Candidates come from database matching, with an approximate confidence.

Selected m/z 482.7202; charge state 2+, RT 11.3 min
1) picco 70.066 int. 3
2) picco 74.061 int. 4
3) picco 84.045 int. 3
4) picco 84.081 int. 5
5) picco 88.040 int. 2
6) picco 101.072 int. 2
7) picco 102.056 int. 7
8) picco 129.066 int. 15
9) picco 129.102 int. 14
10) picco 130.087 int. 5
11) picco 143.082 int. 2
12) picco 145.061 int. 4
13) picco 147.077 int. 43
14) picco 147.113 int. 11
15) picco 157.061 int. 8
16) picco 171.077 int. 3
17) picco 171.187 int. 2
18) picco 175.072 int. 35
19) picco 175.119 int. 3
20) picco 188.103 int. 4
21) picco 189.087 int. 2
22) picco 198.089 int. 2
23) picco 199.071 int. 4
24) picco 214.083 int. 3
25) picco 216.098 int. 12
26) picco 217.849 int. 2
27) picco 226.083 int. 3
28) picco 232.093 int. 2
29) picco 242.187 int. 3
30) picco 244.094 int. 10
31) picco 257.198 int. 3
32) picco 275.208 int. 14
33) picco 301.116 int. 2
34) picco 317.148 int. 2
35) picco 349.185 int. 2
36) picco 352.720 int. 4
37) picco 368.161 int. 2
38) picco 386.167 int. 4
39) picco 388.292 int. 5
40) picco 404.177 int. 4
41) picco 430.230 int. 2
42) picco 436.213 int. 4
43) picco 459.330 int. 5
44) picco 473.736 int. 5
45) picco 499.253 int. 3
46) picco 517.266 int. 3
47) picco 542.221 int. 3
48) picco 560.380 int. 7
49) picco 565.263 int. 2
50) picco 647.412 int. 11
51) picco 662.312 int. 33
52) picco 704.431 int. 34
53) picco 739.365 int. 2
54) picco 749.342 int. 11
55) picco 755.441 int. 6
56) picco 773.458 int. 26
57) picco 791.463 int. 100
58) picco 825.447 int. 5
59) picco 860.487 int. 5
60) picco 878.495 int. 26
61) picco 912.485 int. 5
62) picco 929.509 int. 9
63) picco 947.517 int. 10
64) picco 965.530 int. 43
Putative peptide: NTSPESSSR (90%)
Mods: none
Molecular formula: C36H61N13O18
Matched intensity: 15%
Backbone bonds with an ion: 6 of 8
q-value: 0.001
Protein's organism: Homo sapiens
Neutral mass: 963.426 Da
Order not shown by the fragments: N1-T2
Ion assignments:
ion	m/z
y1	175.12
y3	349.19
y4	436.21
y5	565.26
y6	662.31
y7	749.34
b2	216.10
b2-H2O	198.09
b2-NH3	199.07
a2	188.10
imm(P)	70.07
imm(T)	74.06
imm(E-H2O)	84.05
imm(E)	102.06

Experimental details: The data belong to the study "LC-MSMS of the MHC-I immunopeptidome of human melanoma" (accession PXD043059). organism=Homo sapiens. Sample conditions: extract: MHC class I immunoprecipitated peptides. Enzyme field: none; sample not digested. Instrument = orbitrap.